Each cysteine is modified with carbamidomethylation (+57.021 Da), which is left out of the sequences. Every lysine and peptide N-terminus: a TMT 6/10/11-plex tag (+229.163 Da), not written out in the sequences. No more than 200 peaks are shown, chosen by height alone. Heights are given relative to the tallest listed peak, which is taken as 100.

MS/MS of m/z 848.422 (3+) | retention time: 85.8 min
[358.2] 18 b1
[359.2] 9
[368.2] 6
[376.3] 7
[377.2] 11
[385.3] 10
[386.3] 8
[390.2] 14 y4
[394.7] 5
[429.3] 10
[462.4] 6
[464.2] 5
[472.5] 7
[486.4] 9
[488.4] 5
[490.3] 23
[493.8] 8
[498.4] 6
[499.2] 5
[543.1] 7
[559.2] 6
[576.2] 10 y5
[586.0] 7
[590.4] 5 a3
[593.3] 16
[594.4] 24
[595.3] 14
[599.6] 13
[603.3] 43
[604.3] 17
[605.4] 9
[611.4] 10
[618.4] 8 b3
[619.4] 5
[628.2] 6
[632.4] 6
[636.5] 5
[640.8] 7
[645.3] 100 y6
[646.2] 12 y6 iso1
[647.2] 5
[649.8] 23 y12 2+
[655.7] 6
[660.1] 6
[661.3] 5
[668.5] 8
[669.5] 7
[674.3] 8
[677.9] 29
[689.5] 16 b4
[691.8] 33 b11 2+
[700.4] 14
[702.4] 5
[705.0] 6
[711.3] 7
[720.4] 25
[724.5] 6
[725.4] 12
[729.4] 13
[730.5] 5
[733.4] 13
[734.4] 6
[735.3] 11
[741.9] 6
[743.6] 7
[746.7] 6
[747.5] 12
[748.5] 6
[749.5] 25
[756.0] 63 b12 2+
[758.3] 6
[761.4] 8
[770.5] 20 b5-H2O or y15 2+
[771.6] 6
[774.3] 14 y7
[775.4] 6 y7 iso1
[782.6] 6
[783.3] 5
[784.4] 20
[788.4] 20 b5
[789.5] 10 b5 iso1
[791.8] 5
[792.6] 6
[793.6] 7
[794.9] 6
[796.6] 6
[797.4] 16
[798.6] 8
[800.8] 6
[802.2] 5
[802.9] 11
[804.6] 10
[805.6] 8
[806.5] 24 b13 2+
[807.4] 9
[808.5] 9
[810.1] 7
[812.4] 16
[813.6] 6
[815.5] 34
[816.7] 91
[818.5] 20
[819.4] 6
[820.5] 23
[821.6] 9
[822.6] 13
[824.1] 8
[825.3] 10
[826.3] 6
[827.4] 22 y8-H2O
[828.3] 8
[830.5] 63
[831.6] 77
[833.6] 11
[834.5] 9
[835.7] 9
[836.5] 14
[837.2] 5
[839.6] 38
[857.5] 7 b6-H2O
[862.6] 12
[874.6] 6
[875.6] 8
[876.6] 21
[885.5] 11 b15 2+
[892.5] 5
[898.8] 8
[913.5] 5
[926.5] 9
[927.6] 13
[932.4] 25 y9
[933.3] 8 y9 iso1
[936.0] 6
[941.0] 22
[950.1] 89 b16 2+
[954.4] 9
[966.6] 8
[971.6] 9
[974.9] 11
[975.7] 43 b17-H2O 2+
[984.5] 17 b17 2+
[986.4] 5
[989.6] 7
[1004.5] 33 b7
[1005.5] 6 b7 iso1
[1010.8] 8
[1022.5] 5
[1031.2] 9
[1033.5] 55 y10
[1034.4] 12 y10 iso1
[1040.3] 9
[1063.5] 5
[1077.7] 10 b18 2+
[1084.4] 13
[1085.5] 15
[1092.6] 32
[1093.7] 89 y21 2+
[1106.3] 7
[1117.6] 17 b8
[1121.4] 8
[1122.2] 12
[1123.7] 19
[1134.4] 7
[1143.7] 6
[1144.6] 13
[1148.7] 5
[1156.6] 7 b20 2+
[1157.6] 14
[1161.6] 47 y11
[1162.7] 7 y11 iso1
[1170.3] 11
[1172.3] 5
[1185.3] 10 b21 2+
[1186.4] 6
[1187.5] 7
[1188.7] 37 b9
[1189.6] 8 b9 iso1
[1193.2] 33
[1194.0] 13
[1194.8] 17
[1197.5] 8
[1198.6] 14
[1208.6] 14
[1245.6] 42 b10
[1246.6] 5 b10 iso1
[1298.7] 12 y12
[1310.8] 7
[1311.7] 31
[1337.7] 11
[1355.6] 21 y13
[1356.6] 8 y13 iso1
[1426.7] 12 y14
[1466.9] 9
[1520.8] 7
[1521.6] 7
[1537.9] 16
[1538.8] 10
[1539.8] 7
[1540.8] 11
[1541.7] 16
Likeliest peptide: QPYAVSELAGHQTSAES[Dehydrated]WGTGR 65% / QPYAVSELAGHQTSAE[Dehydrated]SWGTGR 15% / QPYAVSELAGHQT[Dehydrated]SAESWGTGR 5%
These differ only in where the modification sits.
Source protein: Large ribosomal subunit protein uL4 (RPL4, P36578); Location: 50-71

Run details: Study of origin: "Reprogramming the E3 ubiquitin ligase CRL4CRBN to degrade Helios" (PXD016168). The analysed material came from Homo sapiens. Recorded for this sample: run type: fraction series; strain: Jurkat; material: cells; health: T-cell acute lymphoblastic leukemia cell line; time: 4 hours; tmt channels: vehicle (DMSO) x3, ALV1 1 µM, ALV2 1 µM; fraction: 9. Digested with trypsin. Peptides were fragmented with CID and the spectra were recorded on Orbitrap Fusion Lumos. Expect fragment mass errors of up to 0.5 m/z.